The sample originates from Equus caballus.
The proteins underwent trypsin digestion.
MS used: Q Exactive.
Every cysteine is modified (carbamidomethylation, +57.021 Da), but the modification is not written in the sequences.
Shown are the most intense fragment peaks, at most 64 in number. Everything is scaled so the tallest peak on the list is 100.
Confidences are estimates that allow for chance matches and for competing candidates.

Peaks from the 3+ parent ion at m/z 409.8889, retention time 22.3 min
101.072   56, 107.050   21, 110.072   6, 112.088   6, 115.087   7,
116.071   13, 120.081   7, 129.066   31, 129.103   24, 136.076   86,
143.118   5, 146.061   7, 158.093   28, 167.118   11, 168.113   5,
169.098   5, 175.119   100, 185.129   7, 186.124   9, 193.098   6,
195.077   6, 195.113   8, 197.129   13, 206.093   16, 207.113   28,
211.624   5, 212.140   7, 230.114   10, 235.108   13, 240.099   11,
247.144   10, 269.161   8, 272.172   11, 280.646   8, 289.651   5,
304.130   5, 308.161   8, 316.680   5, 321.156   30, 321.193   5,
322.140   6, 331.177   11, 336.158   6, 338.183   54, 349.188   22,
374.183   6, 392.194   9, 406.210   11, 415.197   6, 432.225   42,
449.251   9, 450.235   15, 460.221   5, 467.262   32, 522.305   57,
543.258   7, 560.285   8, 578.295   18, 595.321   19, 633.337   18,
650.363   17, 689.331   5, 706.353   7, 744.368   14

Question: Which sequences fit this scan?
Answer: {"KGYTQQLAYR": "99%"}

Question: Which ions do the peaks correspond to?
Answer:
101.072  Q immonium
112.088  R-NH3 immonium
136.076  Y immonium
158.093  y1-NH3+
168.113  b2-H2O+
169.098  b2-NH3+
175.119  y1+
185.129  int LA
186.124  b2+
207.113  int AY-CO
230.114  int TQ
235.108  int AY
280.646  b5-H2O++
289.651  b5++
304.130  int GYT-H2O
321.156  y2-NH3+
321.193  a3+
322.140  int GYT
331.177  b3-H2O+
338.183  y2+
349.188  b3+
392.194  y3-NH3+
432.225  b4-H2O+
450.235  b4+
522.305  y4+
560.285  b5-H2O+
578.295  b5+
633.337  y5-NH3+
650.363  y5+
689.331  b6-NH3+
706.353  b6+

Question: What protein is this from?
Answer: Complement C3 (C3, A0A9L0RG95), residues 1124 to 1133.